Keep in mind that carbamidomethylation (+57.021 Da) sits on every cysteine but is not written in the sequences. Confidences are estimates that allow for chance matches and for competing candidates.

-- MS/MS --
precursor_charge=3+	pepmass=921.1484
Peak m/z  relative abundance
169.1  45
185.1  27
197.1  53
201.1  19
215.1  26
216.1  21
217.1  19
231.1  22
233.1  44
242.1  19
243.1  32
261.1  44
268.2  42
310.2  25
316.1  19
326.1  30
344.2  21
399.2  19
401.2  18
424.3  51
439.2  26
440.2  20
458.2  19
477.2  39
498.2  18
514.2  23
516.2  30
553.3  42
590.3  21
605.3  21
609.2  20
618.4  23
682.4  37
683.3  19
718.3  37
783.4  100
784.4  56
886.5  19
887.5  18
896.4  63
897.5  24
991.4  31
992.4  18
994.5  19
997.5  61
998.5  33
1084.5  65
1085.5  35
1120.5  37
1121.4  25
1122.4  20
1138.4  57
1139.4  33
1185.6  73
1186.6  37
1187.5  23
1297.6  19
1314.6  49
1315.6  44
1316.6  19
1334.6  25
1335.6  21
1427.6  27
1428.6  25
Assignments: y7 (783.4), y11 (1185.6), y10 (1084.5), y8 (896.4), y9 (997.5), b10 (1138.4), y7+i (784.4), y4 (424.3), y12 (1314.6), y12+i (1315.6), b2 (261.1), a2 (233.1), y2 (268.2), y5 (553.3), b4 (477.2), b10-H2O (1120.5), b6 (718.3), y11+i (1186.6), y6 (682.4), y10+i (1085.5), y9+i (998.5), b10+i (1139.4), b2-H2O (243.1), b9 (991.4), y13 (1427.6), y13+i (1428.6), b12 (1334.6), y8+i (897.5), b11^2 (618.4), b5 (590.3), b3-H2O (344.2), b12+i (1335.6), y12-NH3 (1297.6), y6+i (683.3), y16^2 (886.5), b9+i (992.4)
Call: IFTDLQSEGFPVIETSTLTEEGVIK[+8.0142], probability 0.99
Modified residues: a heavy SILAC label on K25
Elemental formula: C118[13C]6H197N25[15N]2O43
Error: +1.2 ppm
Matched intensity: 68%
Cleavages seen: 18 of 24
Protein match: GTP-binding protein 4 (GTPBP4, Q9BZE4)
Protein positions: 306-330
Taxon: Homo sapiens

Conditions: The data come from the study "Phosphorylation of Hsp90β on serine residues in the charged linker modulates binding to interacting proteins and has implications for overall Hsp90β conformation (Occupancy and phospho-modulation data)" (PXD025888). The analysed material came from Homo sapiens. Spectra from Orbitrap Fusion. Fragment m/z values are accurate only to about 0.5.